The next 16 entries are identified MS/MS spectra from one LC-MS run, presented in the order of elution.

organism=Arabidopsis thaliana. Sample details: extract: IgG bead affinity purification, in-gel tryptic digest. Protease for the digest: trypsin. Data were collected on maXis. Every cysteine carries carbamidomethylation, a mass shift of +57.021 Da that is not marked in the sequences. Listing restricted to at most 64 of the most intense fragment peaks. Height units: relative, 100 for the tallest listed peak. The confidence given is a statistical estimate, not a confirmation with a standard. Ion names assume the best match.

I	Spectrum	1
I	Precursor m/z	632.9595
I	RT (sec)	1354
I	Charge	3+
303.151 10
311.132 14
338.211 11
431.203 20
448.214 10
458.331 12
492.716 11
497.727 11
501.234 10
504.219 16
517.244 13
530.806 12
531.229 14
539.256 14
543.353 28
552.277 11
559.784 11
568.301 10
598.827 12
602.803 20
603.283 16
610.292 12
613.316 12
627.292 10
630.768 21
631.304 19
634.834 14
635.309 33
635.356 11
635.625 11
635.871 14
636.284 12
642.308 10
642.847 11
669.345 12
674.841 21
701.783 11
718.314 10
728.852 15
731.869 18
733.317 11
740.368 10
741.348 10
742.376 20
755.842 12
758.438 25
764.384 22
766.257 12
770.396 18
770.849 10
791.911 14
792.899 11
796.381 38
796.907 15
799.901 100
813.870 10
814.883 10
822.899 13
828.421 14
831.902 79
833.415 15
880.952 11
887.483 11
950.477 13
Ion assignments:
| m/z | ion |
|---|---|
| 568.301 | y4 |
| 627.292 | p-NH3 3+ |
| 642.847 | y11-CH4SO 2+ |
| 669.345 | y5 |
| 674.841 | y11 2+ |
| 731.869 | y12 2+ |
| 764.384 | y13-CH4SO 2+ |
| 796.381 | y13 2+ |
| 799.901 | y14-CH4SO 2+ |
| 822.899 | y14-H2O 2+ |
| 831.902 | y14 2+ |
| 950.477 | y8 |
Interpretation: SM[Oxidation]AENQNRPPSTM[Oxidation]FVR, 0.90
Theoretical neutral mass: 1895.8618 Da
Mass error: -2.7 ppm

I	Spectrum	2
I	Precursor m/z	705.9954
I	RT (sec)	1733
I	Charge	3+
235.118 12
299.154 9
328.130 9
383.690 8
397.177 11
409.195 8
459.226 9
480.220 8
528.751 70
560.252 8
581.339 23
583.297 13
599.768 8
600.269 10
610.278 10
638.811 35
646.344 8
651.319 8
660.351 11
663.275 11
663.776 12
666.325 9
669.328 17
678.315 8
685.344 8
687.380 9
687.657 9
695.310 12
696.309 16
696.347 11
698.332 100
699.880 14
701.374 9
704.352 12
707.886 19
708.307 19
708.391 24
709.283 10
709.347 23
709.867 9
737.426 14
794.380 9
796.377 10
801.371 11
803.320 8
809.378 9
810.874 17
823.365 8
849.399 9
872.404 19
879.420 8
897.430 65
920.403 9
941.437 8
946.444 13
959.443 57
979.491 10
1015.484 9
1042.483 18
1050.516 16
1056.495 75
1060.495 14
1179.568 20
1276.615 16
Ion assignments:
| m/z | ion |
|---|---|
| 480.220 | y9 2+ |
| 528.751 | y10 2+ |
| 610.278 | y11 2+ |
| 651.319 | b7-H2O |
| 669.328 | b7 |
| 801.371 | y7 |
| 872.404 | y8 |
| 879.420 | b9-H2O |
| 897.430 | b9 |
| 941.437 | y9-H2O |
| 959.443 | y9 |
| 1042.483 | b10-H2O |
| 1056.495 | y10 |
| 1060.495 | b10 |
Interpretation: TPPTNASLDYPSADSEHVSK, 0.90
Theoretical neutral mass: 2114.9756 Da
Mass error: -5.3 ppm

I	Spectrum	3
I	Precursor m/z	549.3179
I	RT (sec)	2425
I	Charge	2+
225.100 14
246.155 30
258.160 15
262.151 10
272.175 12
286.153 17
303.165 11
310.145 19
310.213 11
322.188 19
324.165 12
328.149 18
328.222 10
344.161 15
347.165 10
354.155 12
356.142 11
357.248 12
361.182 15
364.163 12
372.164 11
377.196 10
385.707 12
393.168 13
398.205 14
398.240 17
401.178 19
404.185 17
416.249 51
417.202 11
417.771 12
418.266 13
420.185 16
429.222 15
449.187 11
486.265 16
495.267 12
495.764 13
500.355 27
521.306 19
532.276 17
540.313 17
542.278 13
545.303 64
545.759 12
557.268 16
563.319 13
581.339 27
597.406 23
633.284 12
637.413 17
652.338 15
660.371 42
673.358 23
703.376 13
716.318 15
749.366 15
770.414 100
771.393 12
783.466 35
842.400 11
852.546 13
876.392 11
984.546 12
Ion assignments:
| m/z | ion |
|---|---|
| 246.155 | y2 |
| 310.213 | b3-H2O |
| 328.222 | b3 |
| 344.161 | y3-NH3 |
| 361.182 | y3 |
| 377.196 | y7-NH3 2+ |
| 385.707 | y7 2+ |
| 540.313 | p-H2O 2+ |
| 545.303 | y5 |
| 673.358 | y6 |
| 770.414 | y7 |
| 984.546 | y9 |
Interpretation: LTLPQAIDAR, 0.99
Theoretical neutral mass: 1096.6241 Da
Mass error: -2.6 ppm

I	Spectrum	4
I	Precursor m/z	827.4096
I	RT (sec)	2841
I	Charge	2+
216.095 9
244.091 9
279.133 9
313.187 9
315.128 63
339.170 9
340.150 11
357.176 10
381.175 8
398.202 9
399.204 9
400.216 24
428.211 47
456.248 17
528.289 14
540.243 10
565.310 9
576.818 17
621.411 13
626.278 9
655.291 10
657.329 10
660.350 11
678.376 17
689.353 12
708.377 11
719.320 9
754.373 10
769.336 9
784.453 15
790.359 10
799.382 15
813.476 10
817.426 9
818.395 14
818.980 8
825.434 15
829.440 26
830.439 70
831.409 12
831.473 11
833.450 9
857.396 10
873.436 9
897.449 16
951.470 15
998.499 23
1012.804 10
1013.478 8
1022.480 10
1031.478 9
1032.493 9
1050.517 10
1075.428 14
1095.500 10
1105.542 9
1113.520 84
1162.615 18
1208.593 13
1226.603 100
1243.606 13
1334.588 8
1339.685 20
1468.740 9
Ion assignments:
| m/z | ion |
|---|---|
| 315.128 | b3 |
| 357.176 | internal-NEI |
| 400.216 | a4 |
| 428.211 | b4 |
| 818.395 | p-H2O 2+ |
| 833.450 | y7-CH4SO |
| 897.449 | y7 |
| 998.499 | y8 |
| 1095.500 | y9-H2O |
| 1113.520 | y9 |
| 1208.593 | y10-H2O |
| 1226.603 | y10 |
| 1339.685 | y11 |
| 1468.740 | y12 |
Interpretation: ANEILDTVM[Oxidation]NNYIK, 0.90
Theoretical neutral mass: 1652.8080 Da
Mass error: -2.0 ppm

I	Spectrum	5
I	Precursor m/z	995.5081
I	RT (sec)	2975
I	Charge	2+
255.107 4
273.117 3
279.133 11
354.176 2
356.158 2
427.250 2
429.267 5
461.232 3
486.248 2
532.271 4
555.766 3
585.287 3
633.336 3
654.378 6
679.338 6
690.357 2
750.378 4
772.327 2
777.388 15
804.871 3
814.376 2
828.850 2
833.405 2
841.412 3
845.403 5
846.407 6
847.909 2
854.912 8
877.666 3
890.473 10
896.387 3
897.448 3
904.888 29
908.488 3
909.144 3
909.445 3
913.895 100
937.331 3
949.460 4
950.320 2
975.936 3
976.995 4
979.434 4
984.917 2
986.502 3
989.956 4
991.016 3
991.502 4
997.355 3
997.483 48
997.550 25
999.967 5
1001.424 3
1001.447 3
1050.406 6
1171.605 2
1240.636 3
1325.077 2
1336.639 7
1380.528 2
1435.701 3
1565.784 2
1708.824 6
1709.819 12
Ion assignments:
| m/z | ion |
|---|---|
| 427.250 | b4 |
| 461.232 | y4 |
| 532.271 | y5 |
| 654.378 | b6 |
| 679.338 | y6 |
| 750.378 | y7 |
| 986.502 | p-H2O 2+ |
| 991.502 | y9 |
| 1240.636 | b11 |
| 1336.639 | y12 |
| 1435.701 | y13 |
Interpretation: LLEAQVSEEQLAFADAQK, 0.90
Theoretical neutral mass: 1989.0055 Da
Mass error: -1.9 ppm

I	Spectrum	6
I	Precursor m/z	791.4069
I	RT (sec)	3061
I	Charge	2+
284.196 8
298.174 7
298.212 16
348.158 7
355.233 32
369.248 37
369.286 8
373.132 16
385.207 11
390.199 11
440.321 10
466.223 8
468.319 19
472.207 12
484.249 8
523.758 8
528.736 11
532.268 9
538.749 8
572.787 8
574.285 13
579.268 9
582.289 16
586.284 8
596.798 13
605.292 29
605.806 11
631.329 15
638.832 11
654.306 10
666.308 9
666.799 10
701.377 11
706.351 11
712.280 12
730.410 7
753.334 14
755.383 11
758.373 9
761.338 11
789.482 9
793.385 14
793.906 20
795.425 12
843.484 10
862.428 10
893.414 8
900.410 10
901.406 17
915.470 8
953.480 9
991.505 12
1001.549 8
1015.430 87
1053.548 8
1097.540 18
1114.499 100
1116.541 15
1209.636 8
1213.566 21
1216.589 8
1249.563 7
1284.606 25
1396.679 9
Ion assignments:
| m/z | ion |
|---|---|
| 284.196 | internal-LAV |
| 298.212 | b3 |
| 369.248 | b4 |
| 385.207 | internal-AVVD |
| 440.321 | a5 |
| 468.319 | b5 |
| 579.268 | y5 |
| 666.308 | y6 |
| 753.334 | y7 |
| 900.410 | y8 |
| 1015.430 | y9 |
| 1114.499 | y10 |
| 1213.566 | y11 |
| 1284.606 | y12 |
Interpretation: AILAVVDFSSTSDTR, 0.99
Theoretical neutral mass: 1580.8046 Da
Mass error: -3.4 ppm

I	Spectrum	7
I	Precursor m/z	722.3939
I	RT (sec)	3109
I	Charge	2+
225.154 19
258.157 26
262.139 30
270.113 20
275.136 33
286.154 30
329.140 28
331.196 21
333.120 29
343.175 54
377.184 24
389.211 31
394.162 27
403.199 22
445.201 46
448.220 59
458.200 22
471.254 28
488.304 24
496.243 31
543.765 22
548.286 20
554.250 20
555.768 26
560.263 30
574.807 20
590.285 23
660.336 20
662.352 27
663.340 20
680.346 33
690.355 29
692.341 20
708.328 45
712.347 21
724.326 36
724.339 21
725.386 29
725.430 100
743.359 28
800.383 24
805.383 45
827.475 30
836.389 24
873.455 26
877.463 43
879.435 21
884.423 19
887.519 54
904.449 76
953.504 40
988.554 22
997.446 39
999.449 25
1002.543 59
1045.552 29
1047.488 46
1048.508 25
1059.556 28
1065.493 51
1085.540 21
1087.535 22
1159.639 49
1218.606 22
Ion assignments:
| m/z | ion |
|---|---|
| 258.157 | a2 |
| 286.154 | b2 |
| 343.175 | b3 |
| 488.304 | y4 |
| 887.519 | y8 |
| 1002.543 | y9 |
Interpretation: VWGVDGTQLEVIK, 0.90
Theoretical neutral mass: 1442.7769 Da
Mass error: -2.5 ppm

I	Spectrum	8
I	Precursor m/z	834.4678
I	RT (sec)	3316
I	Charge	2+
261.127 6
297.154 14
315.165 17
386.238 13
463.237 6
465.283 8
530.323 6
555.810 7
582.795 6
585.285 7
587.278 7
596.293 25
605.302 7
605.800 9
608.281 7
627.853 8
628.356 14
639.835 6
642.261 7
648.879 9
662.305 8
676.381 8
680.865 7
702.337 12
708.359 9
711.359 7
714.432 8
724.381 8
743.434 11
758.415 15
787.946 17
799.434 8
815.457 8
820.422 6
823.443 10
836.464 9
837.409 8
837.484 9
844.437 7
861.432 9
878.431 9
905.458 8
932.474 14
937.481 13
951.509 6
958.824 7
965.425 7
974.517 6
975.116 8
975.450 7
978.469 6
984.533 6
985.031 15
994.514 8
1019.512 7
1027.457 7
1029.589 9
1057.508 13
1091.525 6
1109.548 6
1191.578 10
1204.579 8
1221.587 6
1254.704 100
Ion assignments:
| m/z | ion |
|---|---|
| 297.154 | b3-H2O |
| 315.165 | b3 |
| 530.323 | y4 |
| 627.853 | y11 2+ |
| 815.457 | y7 |
| 1029.589 | y9 |
| 1254.704 | y11 |
Interpretation: ISNVPQTIVADELLR, 0.90
Theoretical neutral mass: 1666.9254 Da
Mass error: -2.6 ppm

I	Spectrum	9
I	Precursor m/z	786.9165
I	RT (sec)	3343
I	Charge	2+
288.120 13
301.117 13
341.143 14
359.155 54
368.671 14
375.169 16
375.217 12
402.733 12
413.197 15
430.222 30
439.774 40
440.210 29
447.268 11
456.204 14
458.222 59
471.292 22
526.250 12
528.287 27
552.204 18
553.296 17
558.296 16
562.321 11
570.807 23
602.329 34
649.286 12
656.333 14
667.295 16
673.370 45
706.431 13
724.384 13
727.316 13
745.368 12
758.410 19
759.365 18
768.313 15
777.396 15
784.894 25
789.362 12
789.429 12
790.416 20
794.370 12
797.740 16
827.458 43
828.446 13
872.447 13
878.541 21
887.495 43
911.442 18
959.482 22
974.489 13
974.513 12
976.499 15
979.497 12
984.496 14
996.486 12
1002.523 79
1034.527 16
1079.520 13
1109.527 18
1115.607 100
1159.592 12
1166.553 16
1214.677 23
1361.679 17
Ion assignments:
| m/z | ion |
|---|---|
| 288.120 | internal-SAE |
| 341.143 | b4-H2O |
| 359.155 | b4 |
| 440.210 | b5-H2O |
| 458.222 | b5 |
| 471.292 | y4 |
| 553.296 | b6-H2O |
| 602.329 | y5 |
| 656.333 | y6-NH3 |
| 673.370 | y6 |
| 887.495 | y8 |
| 1002.523 | y9 |
| 1115.607 | y10 |
| 1214.677 | y11 |
Interpretation: ASAEVIDTLAMNLPK, 0.99
Theoretical neutral mass: 1571.8229 Da
Mass error: -2.8 ppm

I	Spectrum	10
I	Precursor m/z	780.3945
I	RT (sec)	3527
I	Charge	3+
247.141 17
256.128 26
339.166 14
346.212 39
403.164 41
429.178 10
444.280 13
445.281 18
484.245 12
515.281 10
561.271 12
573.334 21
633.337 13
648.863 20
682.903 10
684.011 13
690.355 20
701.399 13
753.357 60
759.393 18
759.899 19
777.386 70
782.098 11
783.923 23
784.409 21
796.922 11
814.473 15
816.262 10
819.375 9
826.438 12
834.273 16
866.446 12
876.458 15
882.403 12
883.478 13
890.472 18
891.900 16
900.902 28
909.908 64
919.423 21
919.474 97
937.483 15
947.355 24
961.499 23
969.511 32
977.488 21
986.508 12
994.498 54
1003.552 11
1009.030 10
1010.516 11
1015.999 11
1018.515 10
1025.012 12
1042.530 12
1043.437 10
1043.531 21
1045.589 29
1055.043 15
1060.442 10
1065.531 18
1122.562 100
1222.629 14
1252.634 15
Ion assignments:
| m/z | ion |
|---|---|
| 256.128 | b3 |
| 339.166 | b4-CH4SO |
| 403.164 | b4 |
| 444.280 | y4 |
| 759.899 | y14-NH3 2+ |
| 796.922 | y15 2+ |
| 919.474 | y18 2+ |
| 1042.530 | y20 2+ |
| 1252.634 | y11 |
Interpretation: [Acetyl]-AAAM[Oxidation]VSSAGGLLAM[Oxidation]LNEPHPSLK, 0.90
Theoretical neutral mass: 2338.1661 Da
Mass error: -1.9 ppm

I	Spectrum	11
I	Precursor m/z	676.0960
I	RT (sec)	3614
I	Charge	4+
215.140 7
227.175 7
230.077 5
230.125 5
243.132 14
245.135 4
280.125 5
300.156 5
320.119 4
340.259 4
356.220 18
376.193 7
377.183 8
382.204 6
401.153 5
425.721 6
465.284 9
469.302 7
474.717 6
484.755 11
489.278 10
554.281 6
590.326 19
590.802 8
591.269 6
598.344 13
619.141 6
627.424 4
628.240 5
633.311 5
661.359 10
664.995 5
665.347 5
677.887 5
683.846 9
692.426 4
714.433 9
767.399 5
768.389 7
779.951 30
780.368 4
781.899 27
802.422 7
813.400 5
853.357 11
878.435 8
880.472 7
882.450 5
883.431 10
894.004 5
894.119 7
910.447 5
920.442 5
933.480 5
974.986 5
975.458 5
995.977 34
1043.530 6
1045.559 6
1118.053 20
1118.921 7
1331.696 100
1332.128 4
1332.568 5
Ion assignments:
| m/z | ion |
|---|---|
| 227.175 | b2 |
| 340.259 | b3 |
| 469.302 | b4 |
| 554.281 | y4 |
| 590.802 | y9 2+ |
| 683.846 | y10 2+ |
| 767.399 | y6 |
| 781.899 | y12 2+ |
| 880.472 | y7 |
| 995.977 | y16 2+ |
| 1043.530 | y8 |
Interpretation: LLLELEPESDPVWHYLNVQNHR, 0.99
Theoretical neutral mass: 2700.3660 Da
Mass error: -4.1 ppm

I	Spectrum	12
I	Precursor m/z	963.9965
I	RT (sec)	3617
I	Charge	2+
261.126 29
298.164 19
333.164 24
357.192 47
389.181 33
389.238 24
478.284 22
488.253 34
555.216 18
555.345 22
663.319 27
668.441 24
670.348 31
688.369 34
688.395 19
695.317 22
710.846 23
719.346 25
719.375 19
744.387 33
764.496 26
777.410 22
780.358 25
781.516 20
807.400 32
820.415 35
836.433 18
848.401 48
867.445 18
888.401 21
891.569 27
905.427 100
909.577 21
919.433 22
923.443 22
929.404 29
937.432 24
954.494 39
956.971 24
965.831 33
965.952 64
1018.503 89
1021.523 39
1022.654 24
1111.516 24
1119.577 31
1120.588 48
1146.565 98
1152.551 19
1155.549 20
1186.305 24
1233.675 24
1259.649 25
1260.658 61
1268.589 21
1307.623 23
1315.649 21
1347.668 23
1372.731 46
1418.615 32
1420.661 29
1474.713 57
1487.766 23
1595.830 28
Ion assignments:
| m/z | ion |
|---|---|
| 261.126 | b2 |
| 807.400 | b7 |
| 905.427 | y8-NH3 |
| 1021.523 | y9 |
| 1120.588 | y10 |
| 1233.675 | y11 |
| 1595.830 | y14 |
Interpretation: M[Oxidation]IAFNTLVVTEM[Oxidation]VADIK, 0.90
Theoretical neutral mass: 1925.9842 Da
Mass error: -3.0 ppm
Likely also present: LLNTLLLQLGCNQATVR (2+, m/z 964.04): b5 555.345, y6 688.369, b7 781.516, y7 848.401, b8 909.577, y9 1018.503, b9 1022.654, y10 1146.565, y11 1259.649, y12 1372.731

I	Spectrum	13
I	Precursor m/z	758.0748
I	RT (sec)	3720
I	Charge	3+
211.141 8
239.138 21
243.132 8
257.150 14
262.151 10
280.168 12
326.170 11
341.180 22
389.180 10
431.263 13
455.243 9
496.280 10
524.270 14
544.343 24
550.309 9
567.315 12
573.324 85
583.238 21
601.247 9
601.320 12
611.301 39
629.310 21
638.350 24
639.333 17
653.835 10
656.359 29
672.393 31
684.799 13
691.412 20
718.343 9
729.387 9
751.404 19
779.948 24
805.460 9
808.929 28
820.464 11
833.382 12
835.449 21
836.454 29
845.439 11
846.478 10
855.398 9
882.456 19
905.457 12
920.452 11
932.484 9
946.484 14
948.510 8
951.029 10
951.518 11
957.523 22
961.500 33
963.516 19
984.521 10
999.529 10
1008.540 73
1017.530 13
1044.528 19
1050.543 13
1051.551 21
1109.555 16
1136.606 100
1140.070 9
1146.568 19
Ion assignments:
| m/z | ion |
|---|---|
| 326.170 | internal-PEV |
| 341.180 | b4-H2O |
| 524.270 | internal-PSLPE |
| 567.315 | internal-PEVQL |
| 573.324 | y5 |
| 638.350 | b7-H2O |
| 656.359 | b7 |
| 672.393 | y6 |
| 751.404 | y13-H2O 2+ |
| 808.929 | y14 2+ |
| 835.449 | y7 |
| 882.456 | b9 |
| 946.484 | y8-NH3 |
| 948.510 | y17-H2O 2+ |
| 957.523 | y17 2+ |
| 963.516 | y8 |
| 984.521 | y18-NH3 2+ |
| 1050.543 | y9 |
| 1136.606 | p 2+ |
Interpretation: LSSAPSLPEVQLSQYVPSLEK, 0.90
Theoretical neutral mass: 2271.1998 Da
Mass error: +1.2 ppm

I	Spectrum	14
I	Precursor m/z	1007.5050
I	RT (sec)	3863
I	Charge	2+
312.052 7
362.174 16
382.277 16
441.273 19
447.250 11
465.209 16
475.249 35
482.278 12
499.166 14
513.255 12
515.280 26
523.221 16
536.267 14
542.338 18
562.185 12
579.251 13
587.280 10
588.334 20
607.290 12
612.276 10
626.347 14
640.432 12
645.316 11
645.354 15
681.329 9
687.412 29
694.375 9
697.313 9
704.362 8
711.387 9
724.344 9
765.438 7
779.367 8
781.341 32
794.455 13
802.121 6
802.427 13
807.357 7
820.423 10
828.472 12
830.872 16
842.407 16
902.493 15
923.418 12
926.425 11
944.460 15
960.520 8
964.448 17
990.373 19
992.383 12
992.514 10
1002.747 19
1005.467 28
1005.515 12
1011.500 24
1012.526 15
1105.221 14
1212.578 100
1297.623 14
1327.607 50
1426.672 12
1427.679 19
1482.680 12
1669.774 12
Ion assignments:
| m/z | ion |
|---|---|
| 362.174 | b3 |
| 441.273 | internal-DVIL |
| 475.249 | b4 |
| 588.334 | b5 |
| 687.412 | b6 |
| 802.427 | b7 |
| 1212.578 | y9 |
| 1327.607 | y10 |
| 1426.672 | y11 |
| 1427.679 | y11 M+1 |
Interpretation: FDVILVDPPWEEYVHR, 0.90
Theoretical neutral mass: 2012.9996 Da
Mass error: -2.1 ppm

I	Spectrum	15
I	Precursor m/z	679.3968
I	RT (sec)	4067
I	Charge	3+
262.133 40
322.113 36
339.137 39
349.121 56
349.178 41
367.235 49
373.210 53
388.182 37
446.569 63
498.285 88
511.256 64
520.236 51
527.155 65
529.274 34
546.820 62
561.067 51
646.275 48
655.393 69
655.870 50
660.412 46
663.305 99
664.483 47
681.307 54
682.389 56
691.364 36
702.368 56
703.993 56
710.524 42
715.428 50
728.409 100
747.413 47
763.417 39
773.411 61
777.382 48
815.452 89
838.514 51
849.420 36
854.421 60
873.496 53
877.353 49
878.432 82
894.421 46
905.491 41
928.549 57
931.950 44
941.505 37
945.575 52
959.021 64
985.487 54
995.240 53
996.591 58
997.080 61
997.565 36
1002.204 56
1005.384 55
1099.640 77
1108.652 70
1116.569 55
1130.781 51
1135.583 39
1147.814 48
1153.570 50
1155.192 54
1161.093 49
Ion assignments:
| m/z | ion |
|---|---|
| 373.210 | y3 |
| 498.285 | b9 2+ |
| 702.368 | y6 |
| 728.409 | b6 |
| 815.452 | y7 |
| 1108.652 | b10 |
Interpretation: KNPQLFPLGLLLITDPEK, 0.90
Theoretical neutral mass: 2035.1718 Da
Mass error: -1.6 ppm

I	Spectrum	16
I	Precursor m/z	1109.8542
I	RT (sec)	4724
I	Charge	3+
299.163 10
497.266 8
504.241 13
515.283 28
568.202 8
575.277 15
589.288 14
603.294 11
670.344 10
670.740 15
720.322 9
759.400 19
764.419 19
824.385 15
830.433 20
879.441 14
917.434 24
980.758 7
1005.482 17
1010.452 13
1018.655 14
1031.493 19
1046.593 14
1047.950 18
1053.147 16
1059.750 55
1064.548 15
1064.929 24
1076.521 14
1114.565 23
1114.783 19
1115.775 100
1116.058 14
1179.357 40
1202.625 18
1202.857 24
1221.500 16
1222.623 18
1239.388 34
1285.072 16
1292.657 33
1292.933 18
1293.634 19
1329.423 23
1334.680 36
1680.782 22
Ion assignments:
| m/z | ion |
|---|---|
| 504.241 | y5 |
| 575.277 | y6 |
| 670.344 | y7-H2O |
| 720.322 | b7 |
| 759.400 | y8 |
| 824.385 | y16 2+ |
| 830.433 | y9 |
| 1005.482 | b10 |
| 1076.521 | b11 |
| 1292.657 | y13 |
| 1680.782 | b16 |
Interpretation: TTPAGEYLTAALNDFDPEEYEGLAAIADGANK, 0.90
Theoretical neutral mass: 3326.5467 Da
Mass error: -1.8 ppm